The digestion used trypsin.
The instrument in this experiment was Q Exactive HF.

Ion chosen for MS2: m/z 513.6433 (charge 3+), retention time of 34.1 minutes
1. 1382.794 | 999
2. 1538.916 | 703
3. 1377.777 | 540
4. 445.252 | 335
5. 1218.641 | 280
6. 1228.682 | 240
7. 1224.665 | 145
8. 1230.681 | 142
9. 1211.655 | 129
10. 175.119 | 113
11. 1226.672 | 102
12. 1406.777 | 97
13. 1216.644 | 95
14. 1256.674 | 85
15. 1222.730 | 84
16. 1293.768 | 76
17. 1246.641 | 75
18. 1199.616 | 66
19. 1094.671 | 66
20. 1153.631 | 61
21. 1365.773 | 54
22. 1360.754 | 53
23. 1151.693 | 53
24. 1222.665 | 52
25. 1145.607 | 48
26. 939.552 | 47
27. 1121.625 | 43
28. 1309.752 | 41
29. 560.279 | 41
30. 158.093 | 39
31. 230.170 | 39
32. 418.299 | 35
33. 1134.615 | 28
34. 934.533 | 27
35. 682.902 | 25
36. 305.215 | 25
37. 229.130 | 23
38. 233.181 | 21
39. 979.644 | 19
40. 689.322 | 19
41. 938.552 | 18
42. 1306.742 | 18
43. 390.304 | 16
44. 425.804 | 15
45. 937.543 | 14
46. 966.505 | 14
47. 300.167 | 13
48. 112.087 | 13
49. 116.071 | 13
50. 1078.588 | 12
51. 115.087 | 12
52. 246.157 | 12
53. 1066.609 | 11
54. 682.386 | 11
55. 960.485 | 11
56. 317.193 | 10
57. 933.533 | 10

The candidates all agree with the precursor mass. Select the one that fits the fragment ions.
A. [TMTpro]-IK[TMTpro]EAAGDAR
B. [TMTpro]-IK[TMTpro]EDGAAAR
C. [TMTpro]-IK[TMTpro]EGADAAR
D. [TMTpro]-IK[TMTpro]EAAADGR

Candidate B: [TMTpro]-IK[TMTpro]EDGAAAR.

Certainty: very high
Peak annotations:
* 112.09 = imm(R-NH3)
* 158.09 = y1-NH3
* 175.12 = y1
* 229.13 = y2-NH3
* 246.16 = y2
* 300.17 = y3-NH3
* 305.22 = tag ion
* 317.19 = y3
* 390.30 = a1
* 418.30 = b1
* 425.80 = b2²⁺
* 445.25 = y5
* 560.28 = y6
* 682.90 = b8²⁺
* 689.32 = y7
* 979.64 = b3
* 1094.67 = b4
* 1121.63 = y8
* 1151.69 = b5
* 1222.73 = b6
* 1293.77 = b7
* 1538.92 = prec